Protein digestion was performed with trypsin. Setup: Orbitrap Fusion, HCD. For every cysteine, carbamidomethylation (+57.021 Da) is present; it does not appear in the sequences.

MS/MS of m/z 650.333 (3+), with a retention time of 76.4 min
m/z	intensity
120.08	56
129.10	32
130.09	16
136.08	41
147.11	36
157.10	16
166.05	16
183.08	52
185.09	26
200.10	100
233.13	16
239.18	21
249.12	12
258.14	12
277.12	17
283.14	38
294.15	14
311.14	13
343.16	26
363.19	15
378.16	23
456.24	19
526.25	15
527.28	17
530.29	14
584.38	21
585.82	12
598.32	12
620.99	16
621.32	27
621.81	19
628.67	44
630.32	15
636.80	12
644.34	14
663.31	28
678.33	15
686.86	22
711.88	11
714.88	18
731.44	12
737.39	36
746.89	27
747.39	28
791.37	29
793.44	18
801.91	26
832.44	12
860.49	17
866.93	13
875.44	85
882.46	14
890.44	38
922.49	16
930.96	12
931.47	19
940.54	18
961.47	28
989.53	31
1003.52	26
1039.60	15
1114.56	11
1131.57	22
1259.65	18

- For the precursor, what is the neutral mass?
  1947.977 Da, from (m/z − 1.00728) × 3.

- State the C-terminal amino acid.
  It is lysine (K).

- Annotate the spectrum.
  147.11 is y_1 +K; 363.19 is y_3 +SE; 526.25 is y_4 +Y; 663.31 is y_5 +H; 791.37 is y_6 +Q; 890.44 is y_7 +V; 1003.52 is y_8 +L; 1131.57 is y_9 +Q; 1259.65 is y_10 +Q; 630.32 is y_10(2+); 686.86 is y_11(2+) +L; 737.39 is y_12(2+) +T; 801.91 is y_13(2+) +E; 875.44 is y_14(2+) +F; 200.10 is b_2 +AQ; 129.10 is y_1-H2O; 130.09 is y_1-NH3; 258.14 is y_2-H2O; 1114.56 is y_9-NH3; 621.32 is y_10-H2O(2+); 621.81 is y_10-NH3(2+); 866.93 is y_14-NH3(2+); 930.96 is y_15-NH3(2+); 183.08 is b_2-NH3; 249.12 is internal-FE-CO; 277.12 is internal-FE; 378.16 is internal-FET; 120.08 is imm. F; 136.08 is imm. Y; 931.47 is y_15-NH3(2+)+i

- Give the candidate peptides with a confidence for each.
  AQFETLQQLVQHYSEK
Assignment confidence: firm

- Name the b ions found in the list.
  b2.

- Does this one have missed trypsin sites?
  No.

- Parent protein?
  Tyrosine-protein kinase (Fyn, A0A096MKC1), residues 219 to 234.